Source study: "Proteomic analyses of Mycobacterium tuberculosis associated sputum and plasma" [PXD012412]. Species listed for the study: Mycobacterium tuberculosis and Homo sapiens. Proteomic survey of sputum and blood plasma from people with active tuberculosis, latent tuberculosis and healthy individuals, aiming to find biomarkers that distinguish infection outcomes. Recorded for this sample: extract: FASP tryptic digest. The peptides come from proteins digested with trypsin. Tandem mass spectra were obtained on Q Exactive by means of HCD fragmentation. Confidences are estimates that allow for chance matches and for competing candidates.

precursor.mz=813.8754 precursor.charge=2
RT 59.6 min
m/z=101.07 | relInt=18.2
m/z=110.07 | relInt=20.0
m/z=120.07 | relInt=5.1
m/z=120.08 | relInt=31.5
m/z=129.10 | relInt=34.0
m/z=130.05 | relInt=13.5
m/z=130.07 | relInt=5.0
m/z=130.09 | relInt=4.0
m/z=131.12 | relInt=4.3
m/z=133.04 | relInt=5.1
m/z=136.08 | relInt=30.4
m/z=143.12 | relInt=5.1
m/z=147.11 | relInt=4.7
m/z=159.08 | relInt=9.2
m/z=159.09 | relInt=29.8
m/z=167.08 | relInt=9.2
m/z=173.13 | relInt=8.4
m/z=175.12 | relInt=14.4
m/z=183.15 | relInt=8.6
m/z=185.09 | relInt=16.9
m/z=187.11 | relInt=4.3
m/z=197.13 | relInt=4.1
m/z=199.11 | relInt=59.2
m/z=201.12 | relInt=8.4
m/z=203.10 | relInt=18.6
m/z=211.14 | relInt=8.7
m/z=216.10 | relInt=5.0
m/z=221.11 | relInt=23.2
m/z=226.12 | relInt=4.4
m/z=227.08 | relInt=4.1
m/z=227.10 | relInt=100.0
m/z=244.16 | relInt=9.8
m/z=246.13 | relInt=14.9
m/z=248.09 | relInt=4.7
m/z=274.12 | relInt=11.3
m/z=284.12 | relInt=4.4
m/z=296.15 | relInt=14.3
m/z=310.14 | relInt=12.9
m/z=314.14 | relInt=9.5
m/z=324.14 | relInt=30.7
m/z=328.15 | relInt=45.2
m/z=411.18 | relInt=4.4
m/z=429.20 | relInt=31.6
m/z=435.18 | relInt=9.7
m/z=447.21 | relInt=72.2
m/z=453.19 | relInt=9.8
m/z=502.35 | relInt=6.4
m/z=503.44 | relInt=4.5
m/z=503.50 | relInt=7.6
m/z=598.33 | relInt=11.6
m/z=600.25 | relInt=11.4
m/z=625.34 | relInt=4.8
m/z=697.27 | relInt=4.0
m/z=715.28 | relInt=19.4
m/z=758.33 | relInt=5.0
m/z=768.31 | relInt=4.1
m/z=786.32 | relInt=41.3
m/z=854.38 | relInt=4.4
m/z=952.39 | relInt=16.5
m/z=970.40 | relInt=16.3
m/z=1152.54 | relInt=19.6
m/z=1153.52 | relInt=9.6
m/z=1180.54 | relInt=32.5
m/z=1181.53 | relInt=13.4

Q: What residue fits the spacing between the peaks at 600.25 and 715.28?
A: The separation is 115.03, consistent with aspartate (D) at residue mass 115.03.

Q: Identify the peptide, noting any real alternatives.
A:
  HWEFDAPSPLPETT [high, 99%]

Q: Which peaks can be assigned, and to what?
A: {"110.07": "imm(H)", "120.07": "y1", "120.08": "imm(F)", "159.09": "imm(W)", "167.08": "int. PS-H2O", "183.15": "int. PL-CO", "185.09": "int. PS", "199.11": "int. PE-CO", "203.10": "y2-H2O", "211.14": "int. PL", "221.11": "y2", "227.10": "int. PE", "284.12": "int. DAP", "296.15": "a2", "310.14": "int. PET-H2O", "324.14": "b2", "328.15": "int. PET", "429.20": "y4-H2O", "435.18": "b3-H2O", "447.21": "y4", "453.19": "b3", "600.25": "b4", "697.27": "b5-H2O", "715.28": "b5", "758.33": "a6", "768.31": "b6-H2O", "786.32": "b6", "952.39": "b8-H2O", "970.40": "b8", "1152.54": "a10", "1180.54": "b10"}

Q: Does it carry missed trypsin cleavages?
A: Count: 0.

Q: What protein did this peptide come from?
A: HLA class II histocompatibility antigen, DR alpha chain (HLA-DRA, P01903, Homo sapiens), residues 202 to 215.

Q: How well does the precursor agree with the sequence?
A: Theoretical m/z = 813.8754, thus error = 0.0 ppm.